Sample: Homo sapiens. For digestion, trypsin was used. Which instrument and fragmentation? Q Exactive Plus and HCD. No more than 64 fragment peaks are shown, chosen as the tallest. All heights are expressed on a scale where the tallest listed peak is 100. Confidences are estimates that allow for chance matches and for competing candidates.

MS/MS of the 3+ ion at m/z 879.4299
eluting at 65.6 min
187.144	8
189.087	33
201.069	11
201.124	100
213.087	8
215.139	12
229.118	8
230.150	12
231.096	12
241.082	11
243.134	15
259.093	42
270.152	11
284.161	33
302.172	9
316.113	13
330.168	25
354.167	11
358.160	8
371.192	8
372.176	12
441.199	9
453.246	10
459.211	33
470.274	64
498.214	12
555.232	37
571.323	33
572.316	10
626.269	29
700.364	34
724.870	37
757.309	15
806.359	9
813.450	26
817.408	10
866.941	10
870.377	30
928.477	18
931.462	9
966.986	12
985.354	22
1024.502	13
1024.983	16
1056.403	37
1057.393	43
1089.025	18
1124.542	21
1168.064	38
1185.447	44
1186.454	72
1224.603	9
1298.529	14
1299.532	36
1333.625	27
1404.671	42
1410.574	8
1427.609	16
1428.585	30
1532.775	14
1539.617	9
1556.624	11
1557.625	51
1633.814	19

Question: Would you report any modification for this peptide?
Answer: Nope.

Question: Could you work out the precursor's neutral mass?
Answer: Multiplying (m/z − 1.00728) by 3 gives a neutral mass of 2635.268 Da.

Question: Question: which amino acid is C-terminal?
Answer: Arginine (R).

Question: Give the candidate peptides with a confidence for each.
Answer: {"TSLSAEDAEVTKAFEEDIETPPTR": 0.99}

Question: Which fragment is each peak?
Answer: y4 470.27; y12 1404.67; y21++ 1168.06; y6 700.36; b3-H2O 284.16; y5 571.32; DIET internal 459.21; b2 189.09; y11 1333.63; y7 813.45; EVT internal 330.17; y20++ 1124.54; y14 1633.81; y8 928.48; y19++ 1089.03; b19-NH3++ 1024.98; y13 1532.78; y18++ 1024.50; AED internal 316.11; y17++ 966.99; y14++ 817.41; y4-NH3 453.25; y15++ 866.94; b3 302.17; y16++ 931.46; y22++ 1224.60; b4-H2O 371.19; EDI internal 358.16

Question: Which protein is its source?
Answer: Chromodomain-helicase-DNA-binding protein 7 (CHD7, Q9P2D1), residues 2532 to 2555.